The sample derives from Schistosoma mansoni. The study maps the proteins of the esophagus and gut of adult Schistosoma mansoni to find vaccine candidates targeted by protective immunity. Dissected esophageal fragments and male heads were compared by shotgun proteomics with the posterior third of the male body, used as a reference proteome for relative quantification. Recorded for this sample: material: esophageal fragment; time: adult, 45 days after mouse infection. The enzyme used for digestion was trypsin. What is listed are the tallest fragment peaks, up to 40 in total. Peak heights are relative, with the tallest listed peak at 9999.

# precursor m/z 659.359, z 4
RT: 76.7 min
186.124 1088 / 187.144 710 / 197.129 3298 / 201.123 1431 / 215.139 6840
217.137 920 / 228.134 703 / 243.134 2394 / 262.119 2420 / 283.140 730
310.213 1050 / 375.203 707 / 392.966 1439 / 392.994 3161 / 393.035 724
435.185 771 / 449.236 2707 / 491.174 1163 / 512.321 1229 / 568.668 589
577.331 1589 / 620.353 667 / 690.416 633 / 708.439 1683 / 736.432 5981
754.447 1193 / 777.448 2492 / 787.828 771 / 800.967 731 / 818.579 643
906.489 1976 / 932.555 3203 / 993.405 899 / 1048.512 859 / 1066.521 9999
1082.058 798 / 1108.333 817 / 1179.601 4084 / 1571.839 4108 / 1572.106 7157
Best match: EILNGKVPVLFNMIC(cam)ESLKGSTGK - probable
PTMs: carbamidomethylation on C15
Formula: C116H196N30O35S2
Calculated monoisotopic mass: 2633.3921 Da
Intensity explained: 65%
Bonds covered: 9 of 23
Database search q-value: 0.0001
Precursor neutral mass: 2633.407 Da
Order not fixed by the main ion series: E1-I2, L3-V7, P8-M13, G20-K24
Matched peaks:
y10	1066.521
a2	215.139
b7-H2O	736.432
y11	1179.601
int. VP	197.129
b9-H2O	932.555
y5	449.236
y8	777.448
int. FN	262.119
b2	243.134
y9	906.489
y6	577.331
int. SL	201.123
b7	754.447
y2-H2O	186.124
int. PVL	310.213
y10-H2O	1048.512
int. LFN	375.203
int. LN	228.134
y7	690.416